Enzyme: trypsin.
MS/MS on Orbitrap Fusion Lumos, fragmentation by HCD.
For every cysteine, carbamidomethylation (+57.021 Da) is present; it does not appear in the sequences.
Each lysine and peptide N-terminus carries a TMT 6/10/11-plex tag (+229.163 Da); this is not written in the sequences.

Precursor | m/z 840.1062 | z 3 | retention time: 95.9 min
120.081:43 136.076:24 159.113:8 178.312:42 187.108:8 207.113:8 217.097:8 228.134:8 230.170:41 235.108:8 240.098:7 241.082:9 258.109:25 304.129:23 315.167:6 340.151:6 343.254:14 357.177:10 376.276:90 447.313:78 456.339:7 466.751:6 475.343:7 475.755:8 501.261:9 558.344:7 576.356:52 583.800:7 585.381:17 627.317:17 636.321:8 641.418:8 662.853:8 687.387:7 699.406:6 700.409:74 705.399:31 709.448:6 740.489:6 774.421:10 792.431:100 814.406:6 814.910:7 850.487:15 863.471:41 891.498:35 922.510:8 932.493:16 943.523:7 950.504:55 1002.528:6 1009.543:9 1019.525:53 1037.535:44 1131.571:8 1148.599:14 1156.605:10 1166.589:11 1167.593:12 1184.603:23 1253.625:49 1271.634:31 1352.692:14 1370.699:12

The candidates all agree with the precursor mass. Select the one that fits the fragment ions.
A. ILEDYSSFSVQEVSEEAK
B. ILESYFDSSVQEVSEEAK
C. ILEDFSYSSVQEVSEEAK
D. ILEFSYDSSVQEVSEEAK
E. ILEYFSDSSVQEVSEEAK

A, i.e. ILEDYSSFSVQEVSEEAK. Totals of matched b and y ions: 17 for A, 13 for B, 14 for C, 13 for D and 13 for E.

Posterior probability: 0.99
Ions assigned: [(120.081, "Imm-F"), (136.076, "Imm-Y"), (159.113, "int SV-CO"), (187.108, "int SV"), (207.113, "int SF-CO"), (217.097, "int SF-H2O"), (228.134, "int VQ"), (230.170, "cleaved tag"), (235.108, "int SF"), (240.098, "int QE-H2O"), (258.109, "int QE"), (315.167, "int SVQ"), (343.254, "b1"), (357.177, "int VQE"), (376.276, "y1"), (447.313, "y2"), (456.339, "b2"), (558.344, "y3-H2O"), (576.356, "y3"), (585.381, "b3"), (687.387, "y4-H2O"), (700.409, "b4"), (705.399, "y4"), (774.421, "y5-H2O"), (792.431, "y5"), (863.471, "b5"), (891.498, "y6"), (922.510, "a6"), (932.493, "b6-H2O"), (950.504, "b6"), (1002.528, "y7-H2O"), (1009.543, "a7"), (1019.525, "b7-H2O"), (1037.535, "b7"), (1131.571, "y8-NH3"), (1148.599, "y8"), (1156.605, "a8"), (1166.589, "b8-H2O"), (1167.593, "b8-H2O 13C"), (1184.603, "b8"), (1253.625, "b9-H2O"), (1271.634, "b9"), (1352.692, "b10-H2O"), (1370.699, "b10")]